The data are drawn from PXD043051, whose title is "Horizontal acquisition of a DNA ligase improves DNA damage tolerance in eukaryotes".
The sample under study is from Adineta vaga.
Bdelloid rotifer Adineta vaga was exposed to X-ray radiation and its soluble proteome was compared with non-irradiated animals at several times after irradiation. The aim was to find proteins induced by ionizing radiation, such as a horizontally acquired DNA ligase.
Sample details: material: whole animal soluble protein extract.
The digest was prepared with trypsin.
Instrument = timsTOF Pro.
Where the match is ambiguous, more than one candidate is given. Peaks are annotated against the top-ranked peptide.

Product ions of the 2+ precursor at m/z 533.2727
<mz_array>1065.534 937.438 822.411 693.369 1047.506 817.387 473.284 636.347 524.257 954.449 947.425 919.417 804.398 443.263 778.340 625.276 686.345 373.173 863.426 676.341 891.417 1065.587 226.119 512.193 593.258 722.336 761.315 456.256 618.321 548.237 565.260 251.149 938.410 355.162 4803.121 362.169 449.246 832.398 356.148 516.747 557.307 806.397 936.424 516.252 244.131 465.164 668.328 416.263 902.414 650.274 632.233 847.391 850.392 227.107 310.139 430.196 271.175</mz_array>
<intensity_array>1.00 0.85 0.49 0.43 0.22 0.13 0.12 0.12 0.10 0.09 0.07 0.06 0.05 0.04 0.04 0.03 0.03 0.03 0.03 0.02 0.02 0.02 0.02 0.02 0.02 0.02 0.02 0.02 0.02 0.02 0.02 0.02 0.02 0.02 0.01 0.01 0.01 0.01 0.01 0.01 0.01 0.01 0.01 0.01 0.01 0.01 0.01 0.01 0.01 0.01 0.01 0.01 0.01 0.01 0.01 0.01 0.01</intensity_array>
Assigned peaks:
parent 1065.534
y8 937.438
y7 822.411
y6 693.369
y4 473.284
y5 636.347
y7-H2O 804.398
b7 778.340
b3 373.173
a8 863.426
y6-NH3 676.341
b8 891.417
b2-H2O 226.119
b5 593.258
b7-NH3 761.315
y4-NH3 456.256
a5 565.260
b3-H2O 355.162
b3-NH3 356.148
b2 244.131
int. DEGY 465.164
y3 416.263
b6 650.274
b2-NH3 227.107
b4 430.196
y2-NH3 271.175
Possible peptides:
  KDEGYGQIR: 99%
Mods: none; Precursor error: +5.4 ppm; Matched intensity: 76%; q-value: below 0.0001; Neutral mass: 1064.531 Da